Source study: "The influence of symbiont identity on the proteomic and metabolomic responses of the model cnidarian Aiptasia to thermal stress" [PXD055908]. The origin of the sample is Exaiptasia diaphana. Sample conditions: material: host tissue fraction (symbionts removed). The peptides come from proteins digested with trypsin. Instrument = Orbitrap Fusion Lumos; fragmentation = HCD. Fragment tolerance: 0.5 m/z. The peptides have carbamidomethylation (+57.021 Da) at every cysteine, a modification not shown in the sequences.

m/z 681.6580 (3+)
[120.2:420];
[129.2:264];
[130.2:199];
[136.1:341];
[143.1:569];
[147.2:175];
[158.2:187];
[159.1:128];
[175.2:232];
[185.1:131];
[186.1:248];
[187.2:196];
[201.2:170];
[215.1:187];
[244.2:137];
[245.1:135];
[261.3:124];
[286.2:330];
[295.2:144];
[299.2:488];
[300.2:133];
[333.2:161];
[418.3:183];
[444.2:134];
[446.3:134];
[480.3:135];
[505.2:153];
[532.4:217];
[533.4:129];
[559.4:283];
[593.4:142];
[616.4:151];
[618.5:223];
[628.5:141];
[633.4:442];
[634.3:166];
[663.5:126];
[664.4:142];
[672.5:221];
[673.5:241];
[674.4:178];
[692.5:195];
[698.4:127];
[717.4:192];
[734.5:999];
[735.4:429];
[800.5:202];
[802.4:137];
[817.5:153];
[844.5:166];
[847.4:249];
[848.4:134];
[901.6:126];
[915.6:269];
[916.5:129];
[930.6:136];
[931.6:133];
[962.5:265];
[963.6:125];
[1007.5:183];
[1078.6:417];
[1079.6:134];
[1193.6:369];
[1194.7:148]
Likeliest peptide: NAIFFVGDGCDITTNTAAR (0.99)
Modified residues: only the fixed ones; Formula: C87H135N25O30S; Calculated mass: 2041.9527 Da; Backbone bonds with an ion: 11 of 18; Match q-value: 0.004; Protein: Alkaline phosphatase (A0A913Y4T2); Observed mass: 2041.952 Da; Residues whose order the peaks leave open: N1-A2, G7-C10, D11-I12, T16-A18
Fragment annotation:
[120.2:420] "imm. F";
[129.2:264] "unassigned";
[130.2:199] "unassigned";
[136.1:341] "unassigned";
[143.1:569] "unassigned";
[147.2:175] "unassigned";
[158.2:187] "a2 or y1-NH3";
[159.1:128] "unassigned";
[175.2:232] "y1";
[185.1:131] "unassigned";
[186.1:248] "b2";
[187.2:196] "unassigned";
[201.2:170] "unassigned";
[215.1:187] "unassigned";
[244.2:137] "unassigned";
[245.1:135] "unassigned";
[261.3:124] "unassigned";
[286.2:330] "unassigned";
[295.2:144] "unassigned";
[299.2:488] "b3";
[300.2:133] "unassigned";
[333.2:161] "unassigned";
[418.3:183] "y4";
[444.2:134] "unassigned";
[446.3:134] "b4";
[480.3:135] "unassigned";
[505.2:153] "unassigned";
[532.4:217] "y5";
[533.4:129] "unassigned";
[559.4:283] "unassigned";
[593.4:142] "b5";
[616.4:151] "y6-NH3";
[618.5:223] "unassigned";
[628.5:141] "unassigned";
[633.4:442] "y6";
[634.3:166] "y6 isotope";
[663.5:126] "unassigned";
[664.4:142] "unassigned";
[672.5:221] "unassigned";
[673.5:241] "unassigned";
[674.4:178] "unassigned";
[692.5:195] "b6";
[698.4:127] "unassigned";
[717.4:192] "unassigned";
[734.5:999] "y7";
[735.4:429] "y7 isotope";
[800.5:202] "unassigned";
[802.4:137] "unassigned";
[817.5:153] "unassigned";
[844.5:166] "unassigned";
[847.4:249] "y8 or b8-NH3";
[848.4:134] "unassigned";
[901.6:126] "unassigned";
[915.6:269] "unassigned";
[916.5:129] "unassigned";
[930.6:136] "unassigned";
[931.6:133] "unassigned";
[962.5:265] "y9";
[963.6:125] "y9 isotope";
[1007.5:183] "unassigned";
[1078.6:417] "unassigned";
[1079.6:134] "unassigned";
[1193.6:369] "unassigned";
[1194.7:148] "unassigned"